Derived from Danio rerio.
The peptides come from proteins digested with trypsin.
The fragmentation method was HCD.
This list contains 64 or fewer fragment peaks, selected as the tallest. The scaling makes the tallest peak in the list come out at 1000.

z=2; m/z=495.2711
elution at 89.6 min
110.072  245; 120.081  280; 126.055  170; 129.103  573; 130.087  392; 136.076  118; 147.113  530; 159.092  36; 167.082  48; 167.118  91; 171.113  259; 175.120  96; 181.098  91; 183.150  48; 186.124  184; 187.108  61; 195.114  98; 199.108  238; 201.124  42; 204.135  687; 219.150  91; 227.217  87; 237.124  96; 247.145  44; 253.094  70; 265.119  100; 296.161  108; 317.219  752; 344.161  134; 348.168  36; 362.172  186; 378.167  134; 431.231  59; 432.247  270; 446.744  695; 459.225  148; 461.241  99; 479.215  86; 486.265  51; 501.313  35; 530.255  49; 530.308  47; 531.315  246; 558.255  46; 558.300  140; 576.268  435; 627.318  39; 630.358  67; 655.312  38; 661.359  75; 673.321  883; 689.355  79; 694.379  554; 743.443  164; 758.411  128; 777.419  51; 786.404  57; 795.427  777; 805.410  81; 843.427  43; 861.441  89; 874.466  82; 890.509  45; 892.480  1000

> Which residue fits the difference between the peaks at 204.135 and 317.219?
Measured gap 113.084 versus residue mass 113.084: a match to leucine or isoleucine (L/I).

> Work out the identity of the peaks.
mz,ion
147.113,y(1)+
204.135,y(2)+
317.219,y(3)+
432.247,y(4)+
531.315,y(5)+
694.379,y(6)+
795.427,y(7)+
892.480,y(8)+
446.744,y(8)++
195.114,b(2)+
296.161,b(3)+
459.225,b(4)+
673.321,b(6)+
786.404,b(7)+
843.427,b(8)+
129.103,y(1)-H2O+
130.087,y(1)-NH3+
186.124,y(2)-H2O+
187.108,y(2)-NH3+
777.419,y(7)-H2O+
874.466,y(8)-H2O+
655.312,b(6)-H2O+
167.118,a(2)+
431.231,a(4)+
758.411,a(7)+
486.265,prec-H2O++
171.113,int(LG)
181.098,int(PT-H2O)
199.108,int(PT)
237.124,int(TY-CO)
265.119,int(TY)
344.161,int(PTY-H2O)
362.172,int(PTY)
378.167,int(YVD)
461.241,int(PTYV)
479.215,int(TYVD)
576.268,int(PTYVD)
689.355,int(PTYVDL)
136.076,Y immonium

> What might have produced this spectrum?
PPTYVDLGK
Probability correct: 0.99
Other candidates: none close